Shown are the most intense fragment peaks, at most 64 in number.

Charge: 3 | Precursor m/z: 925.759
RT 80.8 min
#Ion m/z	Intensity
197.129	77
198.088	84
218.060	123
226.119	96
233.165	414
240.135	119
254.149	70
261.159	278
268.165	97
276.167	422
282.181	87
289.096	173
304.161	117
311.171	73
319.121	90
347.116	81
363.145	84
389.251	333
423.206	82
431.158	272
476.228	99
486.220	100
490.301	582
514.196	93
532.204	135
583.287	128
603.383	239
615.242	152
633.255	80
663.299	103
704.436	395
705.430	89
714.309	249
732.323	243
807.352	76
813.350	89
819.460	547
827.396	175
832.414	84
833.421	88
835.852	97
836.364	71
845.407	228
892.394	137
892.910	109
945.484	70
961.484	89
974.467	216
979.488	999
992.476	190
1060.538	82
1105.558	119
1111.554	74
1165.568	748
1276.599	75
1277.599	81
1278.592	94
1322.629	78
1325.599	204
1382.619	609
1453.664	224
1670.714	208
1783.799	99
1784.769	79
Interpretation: LFPMSDTTVLGC(cam)AGC(cam)WC(cam)DTLTLTR
Estimated confidence: 99%
Modified residues: carbamidomethylation on C12, carbamidomethylation on C15 and carbamidomethylation on C17
Elemental formula: C118H187N31O38S4
Theoretical neutral mass: 2774.2536 Da
Intensity explained: 71%
Cleavages seen: 15 of 23
From protein: Proteasome subunit beta type (PSYICH_LOCUS8368, A0A9P0GCL9)
Precursor neutral mass: 2774.255 Da
Fragment annotation: y2 (276.167); y3 (389.251); y4 (490.301); y5 (603.383); y6 (704.436); y7 (819.460); y8 (979.488); y9 (1165.568); y9²⁺ (583.287); y10 (1325.599); y10²⁺ (663.299); y11 (1382.619); y12 (1453.664); y13²⁺ (807.352); y14 (1670.714); y14²⁺ (835.852); y15 (1783.799); y15²⁺ (892.394); b2 (261.159); b9 (992.476); b10 (1105.558); b12 (1322.629); y8-H2O (961.484); b9-H2O (974.467); a2 (233.165); internal GC(cam) (218.060); internal GC(cam)A (289.096); internal C(cam)W-CO (319.121); internal C(cam)W (347.116); internal PMSD (431.158); internal PMSDT (532.204); internal PMSDTT (633.255)

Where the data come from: Sample from Psylliodes chrysocephalus. Recorded for this sample: material: whole body, adult females (pool of 4). Proteins were proteolysed with trypsin. Fragmentation by HCD; spectra measured on Q Exactive.